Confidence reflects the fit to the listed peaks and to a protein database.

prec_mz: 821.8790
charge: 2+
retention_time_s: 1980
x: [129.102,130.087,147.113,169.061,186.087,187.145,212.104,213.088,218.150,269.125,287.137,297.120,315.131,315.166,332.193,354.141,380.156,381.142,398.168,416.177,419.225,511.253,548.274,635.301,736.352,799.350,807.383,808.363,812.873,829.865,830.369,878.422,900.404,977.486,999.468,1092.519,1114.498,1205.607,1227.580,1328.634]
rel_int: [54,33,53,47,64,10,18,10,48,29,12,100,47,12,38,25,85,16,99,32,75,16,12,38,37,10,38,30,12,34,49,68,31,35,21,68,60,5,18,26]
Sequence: EGQTIDVAATSESNAK and a sodium ion in place of a proton (+21.982 Da), position not fixed by the fragments
Confidence in the match: highly likely
Observed mass: 1641.743 Da
Assigned peaks: y1-H2O at 129.102, y1-NH3 at 130.087, y1 at 147.113, b2-H2O at 169.061, int GQ at 186.087, y2 at 218.150, a3 at 287.137, b3-H2O at 297.120, b3 at 315.131, y3-NH3 at 315.166, y3 at 332.193, b4-H2O at 398.168, b4 at 416.177, y4 at 419.225, b5-H2O at 511.253, y5 at 548.274, y6 at 635.301, y7 at 736.352, y8 at 807.383, prec-H2O^2 at 812.873, y9 at 878.422, y10 at 977.486, y11 at 1114.498, y12 at 1227.580, y13 at 1328.634

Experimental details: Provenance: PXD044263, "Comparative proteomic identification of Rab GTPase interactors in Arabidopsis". Sample species: Arabidopsis thaliana. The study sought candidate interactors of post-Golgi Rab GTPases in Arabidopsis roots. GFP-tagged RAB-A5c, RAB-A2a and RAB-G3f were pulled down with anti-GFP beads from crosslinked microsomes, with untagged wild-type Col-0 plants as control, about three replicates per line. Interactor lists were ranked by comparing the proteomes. The proteins underwent trypsin digestion. These spectra were measured on Q Exactive.